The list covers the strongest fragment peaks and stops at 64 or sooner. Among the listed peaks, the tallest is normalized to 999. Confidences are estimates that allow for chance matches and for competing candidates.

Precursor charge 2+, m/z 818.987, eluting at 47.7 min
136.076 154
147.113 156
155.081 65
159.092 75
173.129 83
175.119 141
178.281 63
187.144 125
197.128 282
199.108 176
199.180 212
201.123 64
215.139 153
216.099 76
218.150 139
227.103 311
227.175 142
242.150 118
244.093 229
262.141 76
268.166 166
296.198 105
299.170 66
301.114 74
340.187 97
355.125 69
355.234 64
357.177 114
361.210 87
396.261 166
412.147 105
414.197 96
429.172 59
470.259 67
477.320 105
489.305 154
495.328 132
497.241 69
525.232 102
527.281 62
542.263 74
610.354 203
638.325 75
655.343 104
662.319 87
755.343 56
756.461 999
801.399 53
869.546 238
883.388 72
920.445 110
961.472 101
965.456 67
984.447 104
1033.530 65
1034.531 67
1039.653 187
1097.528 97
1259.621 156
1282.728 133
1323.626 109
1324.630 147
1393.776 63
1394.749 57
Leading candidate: ILQDQGIIPGIKVDK
Match probability: 0.80
Lower-ranked matches: LLQDQGIIPGIKVDK (0.15)
The sequence fits with Ile and with Leu.
Neutral mass: 1635.959 Da
Identified fragments, taking the likeliest candidate: y7 at 756.46 | y8 at 869.55 | a2 at 199.18 | int. PGIKVD at 610.35 | y10 at 1039.65 | int. IPG at 268.17 | int. PGIK at 396.26 | y1 at 147.11 | y4 at 489.31 | b2 at 227.18 | y12 at 1282.73 | int. PGIKV at 495.33 | int. LQD at 357.18 | b6 at 655.34 | int. DQGI at 414.20 | y3 at 361.21 | y2 at 262.14 | b6-NH3 at 638.33 | int. DQG at 301.11 | b4 at 470.26 | int. QGI at 299.17 | b3 at 355.23 | y13-NH3 at 1393.78 | int. QDQG at 429.17

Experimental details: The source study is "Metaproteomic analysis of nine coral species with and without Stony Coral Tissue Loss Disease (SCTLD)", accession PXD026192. Protease for the digest: trypsin. Instrument of acquisition: Orbitrap Fusion Lumos.